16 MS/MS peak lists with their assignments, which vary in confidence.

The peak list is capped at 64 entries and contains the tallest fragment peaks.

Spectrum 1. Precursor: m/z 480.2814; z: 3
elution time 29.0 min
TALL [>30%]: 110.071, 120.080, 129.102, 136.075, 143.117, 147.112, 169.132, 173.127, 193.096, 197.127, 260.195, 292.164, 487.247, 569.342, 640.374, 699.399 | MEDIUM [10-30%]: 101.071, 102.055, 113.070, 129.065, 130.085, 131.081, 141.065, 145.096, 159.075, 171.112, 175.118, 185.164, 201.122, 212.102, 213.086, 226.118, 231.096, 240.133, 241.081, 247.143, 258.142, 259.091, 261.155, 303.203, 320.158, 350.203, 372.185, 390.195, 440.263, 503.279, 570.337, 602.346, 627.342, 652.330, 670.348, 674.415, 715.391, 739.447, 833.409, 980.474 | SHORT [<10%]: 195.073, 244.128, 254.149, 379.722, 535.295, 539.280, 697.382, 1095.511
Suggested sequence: (+57.02)-LKEAQLPVIENK (prob. 85%)
Theoretical neutral mass: 1437.8191 Da
Mass error: +2.2 ppm
Precursor neutral mass: 1437.822 Da
Matched peaks:
* 147.112 = y1
* 261.155 = y2
* 131.081 = y2 2+
* 390.195 = y3
* 503.279 = y4
* 602.346 = y5
* 699.399 = y6
* 350.203 = y6 2+
* 171.112 = b1
* 627.342 = b5
* 129.102 = y1-H2O
* 130.085 = y1-NH3
* 244.128 = y2-NH3
* 372.185 = y3-H2O
* 143.117 = a1
* 101.071 = immonium Q
* 102.055 = immonium E

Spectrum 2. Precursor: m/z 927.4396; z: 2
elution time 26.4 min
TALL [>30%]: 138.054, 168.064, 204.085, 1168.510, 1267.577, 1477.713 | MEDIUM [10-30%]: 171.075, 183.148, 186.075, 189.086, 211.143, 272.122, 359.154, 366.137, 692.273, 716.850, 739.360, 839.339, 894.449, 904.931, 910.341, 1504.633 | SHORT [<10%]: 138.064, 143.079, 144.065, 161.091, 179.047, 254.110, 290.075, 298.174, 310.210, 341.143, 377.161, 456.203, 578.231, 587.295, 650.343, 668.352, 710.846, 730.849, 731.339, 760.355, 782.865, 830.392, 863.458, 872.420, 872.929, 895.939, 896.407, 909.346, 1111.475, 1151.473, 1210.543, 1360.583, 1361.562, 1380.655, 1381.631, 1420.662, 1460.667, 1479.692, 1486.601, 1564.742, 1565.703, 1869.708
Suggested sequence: TSTSPIVK(+114.03)SFNRNEC(+57.02) (prob. 90%)
Theoretical neutral mass: 1852.8625 Da
Mass error: +1.1 ppm
Precursor neutral mass: 1852.865 Da
Matched peaks:
* 179.047 = y1
* 578.231 = y4
* 692.273 = y5
* 839.339 = y6
* 1168.510 = y8
* 1267.577 = y9
* 1380.655 = y10
* 1477.713 = y11
* 739.360 = y11 2+
* 1564.742 = y12
* 782.865 = y12 2+
* 189.086 = b2
* 377.161 = b4
* 587.295 = b6
* 290.075 = y2-H2O
* 909.346 = y7-NH3
* 1151.473 = y8-NH3
* 1460.667 = y11-NH3
* 730.849 = y11-NH3 2+
* 171.075 = b2-H2O
* 272.122 = b3-H2O
* 359.154 = b4-H2O
* 456.203 = b5-H2O
* 668.352 = b7-H2O
* 161.091 = a2
* 298.174 = int(SPI)
* 310.210 = int(PIV)

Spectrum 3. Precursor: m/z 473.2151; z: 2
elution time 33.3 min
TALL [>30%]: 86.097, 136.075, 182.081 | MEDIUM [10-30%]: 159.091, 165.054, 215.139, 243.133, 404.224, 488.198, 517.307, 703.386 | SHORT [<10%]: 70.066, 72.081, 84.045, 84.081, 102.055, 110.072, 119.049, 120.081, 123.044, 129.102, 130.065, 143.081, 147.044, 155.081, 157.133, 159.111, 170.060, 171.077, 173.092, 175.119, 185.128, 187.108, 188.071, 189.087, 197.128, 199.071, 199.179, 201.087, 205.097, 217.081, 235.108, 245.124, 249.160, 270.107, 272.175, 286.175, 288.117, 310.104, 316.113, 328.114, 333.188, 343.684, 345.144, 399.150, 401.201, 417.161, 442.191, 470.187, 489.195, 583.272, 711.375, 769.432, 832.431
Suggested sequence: AEDTAIYY (prob. 99%)
Theoretical neutral mass: 944.4127 Da
Mass error: +3.1 ppm
Precursor neutral mass: 944.416 Da
Matched peaks:
* 182.081 = y1
* 345.144 = y2
* 201.087 = b2
* 316.113 = b3
* 417.161 = b4
* 488.198 = b5
* 399.150 = b4-H2O
* 470.187 = b5-H2O
* 583.272 = b6-H2O
* 173.092 = a2
* 288.117 = a3
* 157.133 = int(AI-CO)
* 185.128 = int(AI)
* 189.087 = int(DT-CO)
* 199.071 = int(DT-H2O)
* 217.081 = int(DT)
* 286.175 = int(TAI)
* 401.201 = int(DTAI)
* 84.045 = immonium E-H2O
* 86.097 = immonium L/I
* 102.055 = immonium E
* 136.075 = immonium Y

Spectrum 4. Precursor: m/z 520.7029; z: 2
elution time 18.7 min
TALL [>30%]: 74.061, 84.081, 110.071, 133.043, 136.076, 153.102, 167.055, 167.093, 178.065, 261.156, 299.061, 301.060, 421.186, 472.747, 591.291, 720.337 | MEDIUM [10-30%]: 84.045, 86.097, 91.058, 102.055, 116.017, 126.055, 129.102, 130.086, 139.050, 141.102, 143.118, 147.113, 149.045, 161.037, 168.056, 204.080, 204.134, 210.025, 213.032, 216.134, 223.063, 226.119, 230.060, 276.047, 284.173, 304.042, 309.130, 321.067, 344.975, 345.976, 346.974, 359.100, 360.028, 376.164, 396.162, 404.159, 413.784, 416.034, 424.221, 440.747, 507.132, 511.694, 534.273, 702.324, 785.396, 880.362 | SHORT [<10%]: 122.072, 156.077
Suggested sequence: no confident match
Precursor neutral mass: 1039.391 Da

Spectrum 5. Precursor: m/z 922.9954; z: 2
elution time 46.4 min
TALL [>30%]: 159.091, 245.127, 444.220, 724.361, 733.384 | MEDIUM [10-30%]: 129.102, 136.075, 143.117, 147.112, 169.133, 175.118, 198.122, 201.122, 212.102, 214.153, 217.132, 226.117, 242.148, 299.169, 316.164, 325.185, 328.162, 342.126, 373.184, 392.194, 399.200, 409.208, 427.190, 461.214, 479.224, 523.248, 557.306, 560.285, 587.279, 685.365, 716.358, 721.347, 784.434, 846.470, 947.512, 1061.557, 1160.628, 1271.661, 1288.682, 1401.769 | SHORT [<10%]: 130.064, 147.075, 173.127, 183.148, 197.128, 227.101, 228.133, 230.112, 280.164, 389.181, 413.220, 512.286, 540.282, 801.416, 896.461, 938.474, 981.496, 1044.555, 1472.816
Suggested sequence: (+57.02)-APFALQVNTLPLNFDK (prob. 70%)
Precursor neutral mass: 1843.976 Da
Matched peaks:
* 147.112 = y1
* 409.208 = y3
* 523.248 = y4
* 733.384 = y6
* 846.470 = y7
* 947.512 = y8
* 1061.557 = y9
* 1160.628 = y10
* 1288.682 = y11
* 1401.769 = y12
* 1472.816 = y13
* 226.117 = b2
* 373.184 = b3
* 444.220 = b4
* 557.306 = b5
* 685.365 = b6
* 784.434 = b7
* 129.102 = y1-H2O
* 716.358 = y6-NH3
* 1271.661 = y11-NH3
* 198.122 = a2
* 214.153 = int(LQ-CO)
* 217.132 = int(PF-CO)
* 228.133 = int(QV)
* 242.148 = int(LQ)
* 245.127 = int(PF)
* 316.164 = int(PFA)
* 325.185 = int(PLN)
* 587.279 = int(PLNFD)

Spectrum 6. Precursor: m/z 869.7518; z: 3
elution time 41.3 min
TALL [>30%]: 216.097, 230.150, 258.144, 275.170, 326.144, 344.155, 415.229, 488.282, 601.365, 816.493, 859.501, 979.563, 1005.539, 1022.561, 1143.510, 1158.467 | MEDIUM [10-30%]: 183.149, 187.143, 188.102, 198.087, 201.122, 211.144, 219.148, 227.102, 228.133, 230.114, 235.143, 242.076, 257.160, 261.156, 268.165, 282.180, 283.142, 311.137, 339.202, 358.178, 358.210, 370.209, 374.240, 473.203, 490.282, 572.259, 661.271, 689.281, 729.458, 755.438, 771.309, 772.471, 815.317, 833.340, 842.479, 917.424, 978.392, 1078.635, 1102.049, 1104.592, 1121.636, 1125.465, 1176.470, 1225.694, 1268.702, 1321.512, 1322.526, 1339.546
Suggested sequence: NTQPIM(+15.99)DTDGSYFVYSK(+43.01)LNVQK (prob. 90%)
Theoretical neutral mass: 2606.2323 Da
Mass error: +0.5 ppm
Precursor neutral mass: 2606.234 Da
Matched peaks:
* 275.170 = y2
* 374.240 = y3
* 488.282 = y4
* 601.365 = y5
* 772.471 = y6
* 859.501 = y7
* 1022.561 = y8
* 1121.636 = y9
* 1268.702 = y10
* 216.097 = b2
* 344.155 = b3
* 1176.470 = b11
* 1339.546 = b12
* 257.160 = y2-H2O
* 258.144 = y2-NH3
* 755.438 = y6-NH3
* 842.479 = y7-NH3
* 1005.539 = y8-NH3
* 1104.592 = y9-NH3
* 198.087 = b2-H2O
* 326.144 = b3-H2O
* 1158.467 = b11-H2O
* 1322.526 = b12-NH3
* 188.102 = a2
* 183.149 = int(PI-CO)
* 211.144 = int(PI)
* 228.133 = int(LN)
* 230.114 = int(TQ)
* 283.142 = int(YF-CO)
* 311.137 = int(YF)
* 339.202 = int(QPI)
* 358.178 = int(PIM(+15.99))
* 473.203 = int(PIM(+15.99)D)
* 689.281 = int(PIM(+15.99)DTD)

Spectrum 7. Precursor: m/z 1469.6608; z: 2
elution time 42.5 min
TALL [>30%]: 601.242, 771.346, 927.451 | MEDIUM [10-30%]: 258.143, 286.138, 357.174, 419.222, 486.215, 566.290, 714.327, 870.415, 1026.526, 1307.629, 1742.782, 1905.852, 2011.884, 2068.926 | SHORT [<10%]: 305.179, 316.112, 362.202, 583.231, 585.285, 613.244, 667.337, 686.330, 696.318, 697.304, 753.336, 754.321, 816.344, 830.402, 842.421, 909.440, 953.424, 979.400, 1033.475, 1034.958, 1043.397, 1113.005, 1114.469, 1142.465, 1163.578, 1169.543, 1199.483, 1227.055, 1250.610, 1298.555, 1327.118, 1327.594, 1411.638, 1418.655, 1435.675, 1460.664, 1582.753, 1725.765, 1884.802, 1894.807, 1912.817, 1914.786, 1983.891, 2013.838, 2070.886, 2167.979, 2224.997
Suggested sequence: (+57.02)-VEAEDLGVYYC(+57.02)FQGSHVPYTFGGGTK (prob. 60%) / VE(+57.02)AEDLGVYYC(+57.02)FQGSHVPYTFGGGTK (prob. 10%)
Same sequence; the site is what is uncertain.
Precursor neutral mass: 2937.307 Da
Matched peaks (best match):
* 305.179 = y3
* 362.202 = y4
* 419.222 = y5
* 566.290 = y6
* 667.337 = y7
* 830.402 = y8
* 927.451 = y9
* 1026.526 = y10
* 1163.578 = y11
* 1250.610 = y12
* 1307.629 = y13
* 1435.675 = y14
* 1582.753 = y15
* 1742.782 = y16
* 1905.852 = y17
* 953.424 = y17 2+
* 2068.926 = y18
* 1034.958 = y18 2+
* 2167.979 = y19
* 2224.997 = y20
* 1113.005 = y20 2+
* 1169.543 = y21 2+
* 1227.055 = y22 2+
* 286.138 = b2
* 357.174 = b3
* 486.215 = b4
* 601.242 = b5
* 714.327 = b6
* 771.346 = b7
* 870.415 = b8
* 1033.475 = b9
* 1912.817 = b16
* 2011.884 = b17
* 909.440 = y9-H2O
* 1418.655 = y14-NH3
* 1725.765 = y16-NH3
* 583.231 = b5-H2O
* 696.318 = b6-H2O
* 753.336 = b7-H2O
* 1894.807 = b16-H2O
* 258.143 = a2
* 686.330 = a6
* 842.421 = a8
* 1884.802 = a16
* 1460.664 = prec-H2O 2+
* 316.112 = int(AED)

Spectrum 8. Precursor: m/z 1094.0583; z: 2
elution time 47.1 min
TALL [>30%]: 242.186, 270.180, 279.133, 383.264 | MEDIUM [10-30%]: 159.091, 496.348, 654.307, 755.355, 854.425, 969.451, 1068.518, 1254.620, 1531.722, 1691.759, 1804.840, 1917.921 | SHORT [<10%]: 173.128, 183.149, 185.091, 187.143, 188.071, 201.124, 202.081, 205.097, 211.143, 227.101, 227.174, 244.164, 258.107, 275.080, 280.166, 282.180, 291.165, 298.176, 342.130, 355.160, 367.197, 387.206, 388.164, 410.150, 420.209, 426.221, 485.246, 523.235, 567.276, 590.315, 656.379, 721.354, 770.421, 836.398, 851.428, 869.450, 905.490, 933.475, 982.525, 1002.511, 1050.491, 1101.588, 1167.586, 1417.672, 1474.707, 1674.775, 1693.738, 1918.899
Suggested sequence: (+57.02)-VLILC(+57.02)GGYSVVDVTSFEGSK (prob. 70%)
Precursor neutral mass: 2186.102 Da
Matched peaks:
* 291.165 = y3
* 420.209 = y4
* 567.276 = y5
* 654.307 = y6
* 755.355 = y7
* 854.425 = y8
* 969.451 = y9
* 1068.518 = y10
* 1167.586 = y11
* 1254.620 = y12
* 1417.672 = y13
* 1474.707 = y14
* 1531.722 = y15
* 1691.759 = y16
* 1804.840 = y17
* 1917.921 = y18
* 270.180 = b2
* 383.264 = b3
* 496.348 = b4
* 656.379 = b5
* 770.421 = b7
* 1002.511 = b9-H2O
* 242.186 = a2
* 173.128 = int(VT-CO)
* 201.124 = int(VT)
* 227.174 = int(LI)
* 275.080 = int(C(+57.02)GG)
* 387.206 = int(ILC(+57.02))
* 388.164 = int(LC(+57.02)GG)

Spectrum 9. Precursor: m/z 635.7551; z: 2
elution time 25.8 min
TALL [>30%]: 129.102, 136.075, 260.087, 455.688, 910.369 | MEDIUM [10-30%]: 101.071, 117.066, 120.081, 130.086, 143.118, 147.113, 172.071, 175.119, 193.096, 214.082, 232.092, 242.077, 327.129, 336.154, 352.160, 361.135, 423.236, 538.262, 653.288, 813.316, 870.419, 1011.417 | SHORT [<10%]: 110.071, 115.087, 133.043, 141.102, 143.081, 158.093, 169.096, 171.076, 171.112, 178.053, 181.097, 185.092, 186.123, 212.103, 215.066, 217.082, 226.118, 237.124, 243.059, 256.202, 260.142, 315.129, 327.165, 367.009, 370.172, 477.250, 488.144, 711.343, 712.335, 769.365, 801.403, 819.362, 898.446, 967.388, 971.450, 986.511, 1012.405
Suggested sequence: (+57.02)-SDTPC(+57.02)DDFTR (prob. 65%) / SD(+57.02)TPC(+57.02)DDFTR (prob. 5%)
Same sequence; the site is what is uncertain.
Precursor neutral mass: 1269.496 Da
Matched peaks (best match):
* 175.119 = y1
* 423.236 = y3
* 538.262 = y4
* 653.288 = y5
* 813.316 = y6
* 910.369 = y7
* 455.688 = y7 2+
* 1011.417 = y8
* 260.087 = b2
* 361.135 = b3
* 158.093 = y1-NH3
* 242.077 = b2-H2O
* 117.066 = a1
* 232.092 = a2
* 217.082 = int(DT)
* 488.144 = int(PC(+57.02)DD)
* 120.081 = immonium F
* 133.043 = immonium C(cam)

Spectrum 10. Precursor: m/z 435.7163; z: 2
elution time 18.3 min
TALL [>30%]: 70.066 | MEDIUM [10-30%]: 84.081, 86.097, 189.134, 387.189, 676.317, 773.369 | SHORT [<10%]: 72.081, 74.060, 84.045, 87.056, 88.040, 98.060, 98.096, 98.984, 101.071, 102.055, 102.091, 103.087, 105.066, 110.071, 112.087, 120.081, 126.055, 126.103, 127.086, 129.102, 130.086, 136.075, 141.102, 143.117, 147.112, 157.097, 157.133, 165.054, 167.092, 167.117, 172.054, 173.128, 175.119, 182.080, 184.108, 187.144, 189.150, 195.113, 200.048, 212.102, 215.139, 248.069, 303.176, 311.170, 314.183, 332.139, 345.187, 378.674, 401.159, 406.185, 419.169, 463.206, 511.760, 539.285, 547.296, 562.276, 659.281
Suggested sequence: PPNVC(+57.02)QR (prob. 99%)
Theoretical neutral mass: 869.4178 Da
Mass error: +0.3 ppm
Precursor neutral mass: 869.418 Da
Matched peaks:
* 175.119 = y1
* 303.176 = y2
* 463.206 = y3
* 562.276 = y4
* 676.317 = y5
* 773.369 = y6
* 387.189 = y6 2+
* 195.113 = b2
* 378.674 = y6-NH3 2+
* 167.117 = a2
* 184.108 = int(PN-CO)
* 212.102 = int(PN)
* 311.170 = int(PNV)
* 70.066 = immonium P
* 72.081 = immonium V
* 84.045 = immonium Q-NH3
* 87.056 = immonium N
* 101.071 = immonium Q
* 112.087 = immonium R-NH3

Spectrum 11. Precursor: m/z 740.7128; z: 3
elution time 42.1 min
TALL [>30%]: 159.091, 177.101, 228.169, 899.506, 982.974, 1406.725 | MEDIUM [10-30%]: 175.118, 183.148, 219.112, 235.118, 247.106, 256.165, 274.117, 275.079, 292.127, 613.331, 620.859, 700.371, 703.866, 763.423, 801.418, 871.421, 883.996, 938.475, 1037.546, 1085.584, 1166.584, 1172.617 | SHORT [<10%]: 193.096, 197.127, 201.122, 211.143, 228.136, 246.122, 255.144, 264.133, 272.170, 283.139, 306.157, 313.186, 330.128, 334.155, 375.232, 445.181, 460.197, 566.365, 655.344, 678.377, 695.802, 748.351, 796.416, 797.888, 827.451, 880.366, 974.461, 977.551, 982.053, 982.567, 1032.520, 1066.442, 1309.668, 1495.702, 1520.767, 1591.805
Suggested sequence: (+57.02)-VVGGC(+57.02)VANPHSWPWQISLR (prob. 70%)
Precursor neutral mass: 2219.117 Da
Matched peaks:
* 175.118 = y1
* 375.232 = y3
* 899.506 = y7
* 1085.584 = y8
* 1172.617 = y9
* 1309.668 = y10
* 655.344 = y10 2+
* 1406.725 = y11
* 703.866 = y11 2+
* 1520.767 = y12
* 1591.805 = y13
* 982.974 = y17 2+
* 1032.520 = y18 2+
* 256.165 = b2
* 313.186 = b3
* 974.461 = y17-NH3 2+
* 228.169 = a2
* 201.122 = int(IS)
* 235.118 = int(PH)
* 246.122 = int(SW-CO)
* 274.117 = int(SW)
* 275.079 = int(GGC(+57.02))
* 283.139 = int(ANP)
* 445.181 = int(C(+57.02)VAN)
* 159.091 = immonium W

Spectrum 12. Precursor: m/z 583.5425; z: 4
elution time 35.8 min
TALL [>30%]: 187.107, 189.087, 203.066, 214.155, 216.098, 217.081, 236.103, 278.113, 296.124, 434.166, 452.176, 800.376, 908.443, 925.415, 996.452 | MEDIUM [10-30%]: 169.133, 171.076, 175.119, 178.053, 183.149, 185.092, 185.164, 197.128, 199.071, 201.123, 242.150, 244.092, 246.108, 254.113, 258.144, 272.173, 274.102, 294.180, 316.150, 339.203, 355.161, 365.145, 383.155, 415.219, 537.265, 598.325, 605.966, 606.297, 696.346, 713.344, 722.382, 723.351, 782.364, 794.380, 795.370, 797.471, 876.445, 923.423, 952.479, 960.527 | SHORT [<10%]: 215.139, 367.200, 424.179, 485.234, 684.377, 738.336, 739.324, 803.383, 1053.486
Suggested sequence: not identified
Precursor neutral mass: 2330.141 Da

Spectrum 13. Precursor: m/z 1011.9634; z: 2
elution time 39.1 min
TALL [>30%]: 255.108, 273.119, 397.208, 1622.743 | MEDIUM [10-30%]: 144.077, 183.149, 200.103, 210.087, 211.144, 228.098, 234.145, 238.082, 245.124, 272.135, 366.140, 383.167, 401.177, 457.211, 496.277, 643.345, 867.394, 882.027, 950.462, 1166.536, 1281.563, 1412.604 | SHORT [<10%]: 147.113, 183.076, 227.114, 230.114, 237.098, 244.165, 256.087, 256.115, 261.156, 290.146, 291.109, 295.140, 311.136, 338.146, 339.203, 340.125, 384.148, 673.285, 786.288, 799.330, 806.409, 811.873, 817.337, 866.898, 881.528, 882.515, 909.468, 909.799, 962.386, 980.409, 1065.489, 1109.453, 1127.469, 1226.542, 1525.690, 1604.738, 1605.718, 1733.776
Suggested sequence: (+57.02)-NTQPIMDTDGSYFVYSK (prob. 70%)
Precursor neutral mass: 2021.912 Da
Matched peaks:
* 147.113 = y1
* 234.145 = y2
* 397.208 = y3
* 496.277 = y4
* 643.345 = y5
* 806.409 = y6
* 950.462 = y8
* 1065.489 = y9
* 1166.536 = y10
* 1281.563 = y11
* 1412.604 = y12
* 1525.690 = y13
* 1622.743 = y14
* 811.873 = y14 2+
* 273.119 = b2
* 401.177 = b3
* 1604.738 = y14-H2O
* 1605.718 = y14-NH3
* 1733.776 = y15-NH3
* 866.898 = y15-H2O 2+
* 867.394 = y15-NH3 2+
* 255.108 = b2-H2O
* 383.167 = b3-H2O
* 384.148 = b3-NH3
* 144.077 = a1
* 245.124 = a2
* 183.149 = int(PI-CO)
* 211.144 = int(PI)
* 230.114 = int(TQ)
* 339.203 = int(QPI)
* 457.211 = int(PIMD)
* 673.285 = int(PIMDTD)

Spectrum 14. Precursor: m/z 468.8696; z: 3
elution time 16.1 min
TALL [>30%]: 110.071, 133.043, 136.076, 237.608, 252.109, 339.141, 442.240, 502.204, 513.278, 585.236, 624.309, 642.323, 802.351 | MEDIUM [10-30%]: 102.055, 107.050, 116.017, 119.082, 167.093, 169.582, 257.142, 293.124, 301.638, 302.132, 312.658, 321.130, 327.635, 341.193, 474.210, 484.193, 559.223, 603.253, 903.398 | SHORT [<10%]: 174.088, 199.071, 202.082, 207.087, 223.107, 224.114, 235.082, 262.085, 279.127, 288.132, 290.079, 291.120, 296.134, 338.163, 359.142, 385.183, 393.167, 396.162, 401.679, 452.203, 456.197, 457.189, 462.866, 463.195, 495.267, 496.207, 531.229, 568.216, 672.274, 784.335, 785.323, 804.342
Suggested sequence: HNSYTC(+57.02)EATH(+57.02)K (prob. 55%) / HNSYTC(+57.02)EATHK(+57.02) (prob. 20%)
Same sequence; the site is what is uncertain.
Precursor neutral mass: 1403.587 Da
Matched peaks (best match):
* 341.193 = y2
* 442.240 = y3
* 513.278 = y4
* 257.142 = y4 2+
* 642.323 = y5
* 802.351 = y6
* 401.679 = y6 2+
* 903.398 = y7
* 452.203 = y7 2+
* 252.109 = b2
* 339.141 = b3
* 502.204 = b4
* 603.253 = b5
* 302.132 = b5 2+
* 495.267 = y4-H2O
* 624.309 = y5-H2O
* 312.658 = y5-H2O 2+
* 784.335 = y6-H2O
* 785.323 = y6-NH3
* 393.167 = y6-NH3 2+
* 235.082 = b2-NH3
* 321.130 = b3-H2O
* 484.193 = b4-H2O
* 585.236 = b5-H2O
* 293.124 = b5-H2O 2+
* 224.114 = a2
* 474.210 = a4
* 462.866 = prec-H2O 3+
* 463.195 = prec-NH3 3+
* 174.088 = int(NS-CO)
* 202.082 = int(NS)
* 262.085 = int(TC(+57.02))
* 290.079 = int(C(+57.02)E)
* 296.134 = int(TH(+57.02))
* 102.055 = immonium E
* 110.071 = immonium H
* 133.043 = immonium C(cam)
* 136.076 = immonium Y

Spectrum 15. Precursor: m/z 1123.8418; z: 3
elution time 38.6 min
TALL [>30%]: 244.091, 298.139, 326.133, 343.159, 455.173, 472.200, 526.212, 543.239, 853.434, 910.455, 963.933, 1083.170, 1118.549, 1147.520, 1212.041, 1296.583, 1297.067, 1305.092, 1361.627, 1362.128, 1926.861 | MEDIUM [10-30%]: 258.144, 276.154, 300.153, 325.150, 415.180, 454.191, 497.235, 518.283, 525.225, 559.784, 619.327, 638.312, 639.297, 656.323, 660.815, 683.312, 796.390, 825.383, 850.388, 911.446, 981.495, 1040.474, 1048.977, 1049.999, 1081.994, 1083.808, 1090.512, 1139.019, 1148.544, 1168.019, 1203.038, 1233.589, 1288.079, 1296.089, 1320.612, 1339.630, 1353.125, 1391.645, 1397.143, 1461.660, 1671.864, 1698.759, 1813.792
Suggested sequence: KESVASNDDKN(+0.98)FFSQDLFSPFSSADEDTLK (prob. 20%) / KESVASN(+0.98)DDKNFFSQDLFSPFSSADEDTLK (prob. 10%)
Same sequence; the site is what is uncertain.
Precursor neutral mass: 3368.504 Da
Matched peaks (best match):
* 1296.583 = y12
* 258.144 = b2
* 1698.759 = b15
* 1813.792 = b16
* 1926.861 = b17
* 963.933 = b17 2+
* 1203.038 = b21 2+
* 1081.994 = y19-H2O 2+

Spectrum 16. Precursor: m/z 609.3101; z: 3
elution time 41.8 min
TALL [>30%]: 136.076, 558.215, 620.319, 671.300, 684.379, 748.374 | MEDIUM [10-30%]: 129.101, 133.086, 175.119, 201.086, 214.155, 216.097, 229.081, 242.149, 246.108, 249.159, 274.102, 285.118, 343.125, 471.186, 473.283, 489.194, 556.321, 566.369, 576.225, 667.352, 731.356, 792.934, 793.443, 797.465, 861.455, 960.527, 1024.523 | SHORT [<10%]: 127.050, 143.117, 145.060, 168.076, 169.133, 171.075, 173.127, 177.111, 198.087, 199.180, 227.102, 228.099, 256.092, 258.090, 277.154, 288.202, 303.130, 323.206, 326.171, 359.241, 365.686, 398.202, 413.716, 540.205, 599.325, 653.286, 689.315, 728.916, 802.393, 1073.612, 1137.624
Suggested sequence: (+57.02)-DTSQSILYLQM(+15.99)NALR (prob. 70%)
Precursor neutral mass: 1824.908 Da
Matched peaks:
* 175.119 = y1
* 288.202 = y2
* 359.241 = y3
* 473.283 = y4
* 620.319 = y5
* 748.374 = y6
* 861.455 = y7
* 1024.523 = y8
* 274.102 = b2
* 489.194 = b4
* 576.225 = b5
* 689.315 = b6
* 802.393 = b7
* 556.321 = y5-CH4SO
* 684.379 = y6-CH4SO
* 731.356 = y6-NH3
* 797.465 = y7-CH4SO
* 960.527 = y8-CH4SO
* 1073.612 = y9-CH4SO
* 256.092 = b2-H2O
* 343.125 = b3-H2O
* 471.186 = b4-H2O
* 558.215 = b5-H2O
* 671.300 = b6-H2O
* 145.060 = a1
* 246.108 = a2
* 198.087 = int(SQ-H2O)
* 214.155 = int(LQ-CO)
* 216.097 = int(SQ)
* 242.149 = int(LQ)
* 249.159 = int(LY-CO)
* 277.154 = int(LY)
* 285.118 = int(SQS-H2O)
* 303.130 = int(SQS)
* 136.076 = immonium Y

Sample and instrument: Proteins were subjected to digestion with trypsin. Note that the data were acquired on Q Exactive with HCD fragmentation.